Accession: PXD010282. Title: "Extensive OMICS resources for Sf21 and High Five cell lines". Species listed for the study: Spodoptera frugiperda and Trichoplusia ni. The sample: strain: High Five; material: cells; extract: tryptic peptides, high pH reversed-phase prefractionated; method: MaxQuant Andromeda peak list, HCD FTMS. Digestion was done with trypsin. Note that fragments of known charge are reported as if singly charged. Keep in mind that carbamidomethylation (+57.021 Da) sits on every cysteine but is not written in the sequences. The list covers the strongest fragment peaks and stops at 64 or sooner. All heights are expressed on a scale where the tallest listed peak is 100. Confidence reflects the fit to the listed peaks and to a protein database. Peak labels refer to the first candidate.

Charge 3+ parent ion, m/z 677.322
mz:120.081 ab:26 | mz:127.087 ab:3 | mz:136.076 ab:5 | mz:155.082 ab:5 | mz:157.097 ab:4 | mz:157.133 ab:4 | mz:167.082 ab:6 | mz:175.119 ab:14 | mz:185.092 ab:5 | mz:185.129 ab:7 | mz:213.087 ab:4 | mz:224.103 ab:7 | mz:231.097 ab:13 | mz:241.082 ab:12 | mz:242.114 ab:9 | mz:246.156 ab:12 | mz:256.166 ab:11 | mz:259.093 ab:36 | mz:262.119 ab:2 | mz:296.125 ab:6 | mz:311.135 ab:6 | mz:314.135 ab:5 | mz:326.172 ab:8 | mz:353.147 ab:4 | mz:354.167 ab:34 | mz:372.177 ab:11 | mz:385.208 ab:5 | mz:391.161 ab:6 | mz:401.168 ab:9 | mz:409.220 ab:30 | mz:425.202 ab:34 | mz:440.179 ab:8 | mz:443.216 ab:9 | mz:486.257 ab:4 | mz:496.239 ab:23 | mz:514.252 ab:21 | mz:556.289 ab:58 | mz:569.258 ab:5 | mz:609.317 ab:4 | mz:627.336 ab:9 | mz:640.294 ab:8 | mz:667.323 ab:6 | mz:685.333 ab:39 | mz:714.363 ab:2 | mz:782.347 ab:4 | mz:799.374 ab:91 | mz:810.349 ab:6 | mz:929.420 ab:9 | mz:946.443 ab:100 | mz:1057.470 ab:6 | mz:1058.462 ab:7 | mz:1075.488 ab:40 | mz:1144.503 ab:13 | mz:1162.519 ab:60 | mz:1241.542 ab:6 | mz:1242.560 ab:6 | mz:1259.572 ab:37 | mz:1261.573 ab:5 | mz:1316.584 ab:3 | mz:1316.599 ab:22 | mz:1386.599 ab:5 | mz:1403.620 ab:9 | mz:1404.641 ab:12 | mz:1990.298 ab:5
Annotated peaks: y(1) (175.12), y(2) (246.16), y(3) (409.22), y(4) (556.29), y(5) (685.33), y(6) (799.37), y(7) (946.44), y(8) (1075.49), y(9) (1162.52), y(10) (1259.57), y(11) (1316.58), y(12) (1403.62), b(2) (259.09), b(3) (372.18), b(4) (443.22), b(5) (514.25), b(6) (627.34), b(7) (714.36), y(5)-18 (667.32), y(6)-17 (782.35), y(7)-17 (929.42), y(8)-18 (1057.47), y(8)-17 (1058.46), y(9)-18 (1144.50), y(12)-17 (1386.60), b(2)-18 (241.08), b(3)-18 (354.17), b(4)-18 (425.20), b(5)-18 (496.24), a(2) (231.10), a(5) (486.26), internal GP-28 (127.09), internal GP (155.08), internal PS-28 (157.10), internal IA-28 (157.13), internal PS-18 (167.08), internal PS (185.09), internal IA (185.13), internal SGP-18 (224.10), internal SGP (242.11), internal IAA (256.17), internal FN (262.12), internal PSE-18 (296.13), internal PSE (314.14), internal EIAA (385.21), internal EFN (391.16), internal EFY (440.18), imm. F (120.08), imm. Y (136.08)
Suggested sequence: EEIAALSGPSEFNEFYAR
Reliability: very high, 99%
Modifications: none
Formula: C91H132N22O31
Calculated mass: 2028.9429 Da
Share of listed intensity explained: 89%
Bond coverage: 16 of 17
Precursor neutral mass: 2028.944 Da